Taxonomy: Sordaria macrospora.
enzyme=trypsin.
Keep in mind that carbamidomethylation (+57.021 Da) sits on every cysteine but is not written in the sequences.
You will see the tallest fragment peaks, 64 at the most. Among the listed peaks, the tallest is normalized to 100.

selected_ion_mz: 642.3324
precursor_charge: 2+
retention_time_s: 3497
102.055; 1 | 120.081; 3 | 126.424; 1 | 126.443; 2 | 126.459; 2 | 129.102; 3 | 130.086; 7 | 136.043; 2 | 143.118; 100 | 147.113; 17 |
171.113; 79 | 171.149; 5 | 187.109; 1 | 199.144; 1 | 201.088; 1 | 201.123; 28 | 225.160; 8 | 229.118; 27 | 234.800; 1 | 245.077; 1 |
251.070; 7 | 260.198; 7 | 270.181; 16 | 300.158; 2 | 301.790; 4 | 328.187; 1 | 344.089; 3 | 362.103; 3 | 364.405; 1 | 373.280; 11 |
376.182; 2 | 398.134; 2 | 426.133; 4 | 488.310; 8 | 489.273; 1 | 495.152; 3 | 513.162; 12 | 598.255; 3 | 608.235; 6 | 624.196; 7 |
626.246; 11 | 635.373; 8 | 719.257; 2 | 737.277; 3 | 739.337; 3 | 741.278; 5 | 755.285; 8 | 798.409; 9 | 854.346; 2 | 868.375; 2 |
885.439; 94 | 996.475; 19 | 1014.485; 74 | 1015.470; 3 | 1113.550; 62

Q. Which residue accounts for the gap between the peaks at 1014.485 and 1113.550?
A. Taking the difference yields 99.065, in agreement with valine (V), residue mass 99.068.

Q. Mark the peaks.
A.
102.055 → immonium E
120.081 → immonium F
129.102 → y1-H2O
130.086 → y1-NH3
143.118 → a2
147.113 → y1
171.113 → b2
171.149 → int VV-CO
199.144 → int VV
201.123 → int VE-CO
229.118 → int VE
251.070 → int SM(diox)
260.198 → y2
270.181 → b3
328.187 → int VVE
373.280 → y3
426.133 → int M(diox)FD
488.310 → y4
489.273 → int FDLI
513.162 → int SM(diox)FD
635.373 → y5
798.409 → y6
885.439 → y7
996.475 → y8-H2O
1014.485 → y8
1113.550 → y9

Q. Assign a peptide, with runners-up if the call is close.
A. AVVESM(diox)FDLIK - fairly confident